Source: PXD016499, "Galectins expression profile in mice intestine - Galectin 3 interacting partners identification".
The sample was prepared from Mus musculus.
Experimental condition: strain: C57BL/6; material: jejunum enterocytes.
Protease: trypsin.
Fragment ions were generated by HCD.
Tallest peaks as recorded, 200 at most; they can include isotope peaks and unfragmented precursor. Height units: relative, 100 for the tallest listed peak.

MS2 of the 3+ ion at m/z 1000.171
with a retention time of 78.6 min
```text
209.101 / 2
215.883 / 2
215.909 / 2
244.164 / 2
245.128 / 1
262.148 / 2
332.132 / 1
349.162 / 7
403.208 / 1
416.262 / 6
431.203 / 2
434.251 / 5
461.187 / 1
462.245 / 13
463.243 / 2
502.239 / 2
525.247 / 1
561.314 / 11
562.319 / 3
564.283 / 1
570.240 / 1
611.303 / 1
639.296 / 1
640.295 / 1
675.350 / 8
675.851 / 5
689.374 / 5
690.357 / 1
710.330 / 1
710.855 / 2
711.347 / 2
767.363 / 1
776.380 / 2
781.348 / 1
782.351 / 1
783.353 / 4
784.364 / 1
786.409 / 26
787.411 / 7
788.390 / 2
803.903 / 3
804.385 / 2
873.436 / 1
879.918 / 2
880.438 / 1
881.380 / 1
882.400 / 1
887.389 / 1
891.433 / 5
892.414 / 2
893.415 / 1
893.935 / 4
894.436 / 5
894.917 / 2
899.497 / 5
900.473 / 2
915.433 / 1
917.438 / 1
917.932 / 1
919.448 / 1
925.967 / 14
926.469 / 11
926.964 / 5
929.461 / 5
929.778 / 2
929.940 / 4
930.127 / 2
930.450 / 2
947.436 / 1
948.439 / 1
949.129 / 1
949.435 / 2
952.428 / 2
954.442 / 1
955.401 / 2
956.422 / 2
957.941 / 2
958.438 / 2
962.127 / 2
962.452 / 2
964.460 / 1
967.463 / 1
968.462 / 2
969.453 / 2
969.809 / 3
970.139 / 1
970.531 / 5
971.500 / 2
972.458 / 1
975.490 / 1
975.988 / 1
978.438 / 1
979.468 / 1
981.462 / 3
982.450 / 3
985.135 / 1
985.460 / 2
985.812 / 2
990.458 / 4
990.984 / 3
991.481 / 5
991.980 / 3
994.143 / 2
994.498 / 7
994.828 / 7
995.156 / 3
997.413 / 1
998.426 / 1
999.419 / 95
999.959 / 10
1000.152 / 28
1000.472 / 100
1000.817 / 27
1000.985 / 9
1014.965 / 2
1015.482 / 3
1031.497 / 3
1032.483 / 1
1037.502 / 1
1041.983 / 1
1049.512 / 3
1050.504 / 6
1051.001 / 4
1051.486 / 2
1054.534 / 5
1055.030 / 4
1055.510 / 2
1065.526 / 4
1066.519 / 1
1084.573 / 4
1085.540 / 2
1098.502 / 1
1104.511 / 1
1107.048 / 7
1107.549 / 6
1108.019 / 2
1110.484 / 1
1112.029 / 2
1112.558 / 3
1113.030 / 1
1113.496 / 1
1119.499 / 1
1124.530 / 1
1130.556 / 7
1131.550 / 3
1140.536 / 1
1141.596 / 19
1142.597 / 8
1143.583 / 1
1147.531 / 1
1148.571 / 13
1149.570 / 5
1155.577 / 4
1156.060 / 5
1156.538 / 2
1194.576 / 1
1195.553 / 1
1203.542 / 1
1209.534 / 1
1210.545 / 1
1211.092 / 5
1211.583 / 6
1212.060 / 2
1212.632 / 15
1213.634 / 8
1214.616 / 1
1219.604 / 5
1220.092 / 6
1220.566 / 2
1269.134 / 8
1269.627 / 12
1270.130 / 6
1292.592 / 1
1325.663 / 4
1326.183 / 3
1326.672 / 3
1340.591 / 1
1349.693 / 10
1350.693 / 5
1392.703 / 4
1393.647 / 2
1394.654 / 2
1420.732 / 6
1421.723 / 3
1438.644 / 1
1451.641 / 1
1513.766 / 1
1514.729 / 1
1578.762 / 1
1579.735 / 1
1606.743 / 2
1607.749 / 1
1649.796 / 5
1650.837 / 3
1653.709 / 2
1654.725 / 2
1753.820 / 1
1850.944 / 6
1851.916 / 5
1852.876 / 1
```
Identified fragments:
416.262  y3+ +QIR
786.409  y7+
899.497  y8+ +I
970.531  y9+ +A
1084.573  y10+ +N
1141.596  y11+ +G
1212.632  y12+ +A
1349.693  y13+ +H
675.350  y13++
1420.732  y14+ +A
803.903  y15++ +W
1850.944  y17+ +PF
925.967  y17++
1054.534  y20++ +GTV
1219.604  y23++ +QSD
1269.134  y24++ +V
1325.663  y25++ +L
349.162  b3+ +GPH[Carbamidomethyl]
462.245  b4+ +L
561.314  b5+ +V
689.374  b6+ +Q
891.433  b8+ +SD
1049.512  b10+ +GT
1148.571  b11+ +V
1392.703  b13+ +PF
1578.762  b14+ +W
1649.796  b15+ +A
893.935  b16++ +H
929.461  b17++ +A
1050.504  b20++ +GNA
1107.048  b21++ +I
1155.577  b22++ +P
1211.092  y23-NH3++
1031.497  b10-H2O+
1032.483  b10-NH3+
1130.556  b11-H2O+
1041.983  b20-NH3++
434.251  a4+
994.498  parent-NH3+++
209.101  internal AH
245.128  internal PF
562.319  b5+ isotope
675.851  y13++ isotope
787.411  y7+ isotope
894.436  b16++ isotope
926.469  y17++ isotope
926.964  y17++ 2nd isotope
994.828  parent-NH3+++ isotope
995.156  parent-NH3+++ 2nd isotope
1051.001  b20++ isotope
1055.030  y20++ isotope
1107.549  b21++ isotope
1131.550  b11-H2O+ isotope
1142.597  y11+ isotope
1149.570  b11+ isotope
1213.634  y12+ isotope
1269.627  y24++ isotope
1270.130  y24++ 2nd isotope
1350.693  y13+ isotope
1421.723  y14+ isotope
First choice: GPH[Carbamidomethyl]LVQSDGTVPFWAHAGNAIPSADQIR (prob. 45%); else [Carbamidomethyl]-GPHLVQSDGTVPFWAHAGNAIPSADQIR (prob. 20%)
The site of the modification is ambiguous.